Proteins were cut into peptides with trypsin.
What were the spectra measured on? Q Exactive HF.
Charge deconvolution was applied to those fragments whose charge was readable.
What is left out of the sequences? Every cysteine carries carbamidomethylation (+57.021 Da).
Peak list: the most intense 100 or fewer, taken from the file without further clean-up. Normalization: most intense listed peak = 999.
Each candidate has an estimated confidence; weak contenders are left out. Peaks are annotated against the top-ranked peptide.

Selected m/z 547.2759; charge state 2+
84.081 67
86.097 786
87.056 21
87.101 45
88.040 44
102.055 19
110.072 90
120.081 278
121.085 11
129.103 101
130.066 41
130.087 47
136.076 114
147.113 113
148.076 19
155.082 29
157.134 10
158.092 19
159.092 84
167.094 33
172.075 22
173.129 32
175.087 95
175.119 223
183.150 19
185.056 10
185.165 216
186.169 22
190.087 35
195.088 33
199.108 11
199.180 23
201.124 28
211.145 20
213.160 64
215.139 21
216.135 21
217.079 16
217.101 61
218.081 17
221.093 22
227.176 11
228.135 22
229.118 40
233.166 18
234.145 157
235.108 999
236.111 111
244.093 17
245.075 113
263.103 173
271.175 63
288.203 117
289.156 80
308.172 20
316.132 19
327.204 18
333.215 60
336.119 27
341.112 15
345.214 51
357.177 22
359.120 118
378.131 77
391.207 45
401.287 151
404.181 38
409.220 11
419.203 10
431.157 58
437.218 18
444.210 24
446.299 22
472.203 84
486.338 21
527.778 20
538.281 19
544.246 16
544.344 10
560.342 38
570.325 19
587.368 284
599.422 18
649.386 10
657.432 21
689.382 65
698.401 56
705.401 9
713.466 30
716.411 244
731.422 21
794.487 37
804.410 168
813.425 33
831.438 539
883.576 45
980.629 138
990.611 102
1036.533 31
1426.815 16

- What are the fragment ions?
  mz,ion
175.119,y_1
288.203,y_2
401.287,y_3
587.368,y_4
716.411,y_5
831.438,y_6
263.103,b_2
378.131,b_3
158.092,y_1-NH3
271.175,y_2-NH3
698.401,y_5-H2O
813.425,y_6-H2O
88.040,a_1
235.108,a_2
199.180,int IL-CO
227.176,int IL
245.075,int DE
316.132,int EW
431.157,int DEW
544.246,int DEWI
86.097,imm L/I
102.055,imm E
120.081,imm F
159.092,imm W
87.101,imm L/I isotope
121.085,imm F isotope
236.111,a_2 isotope

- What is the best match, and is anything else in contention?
  DFDEWILR (prob. 0.90)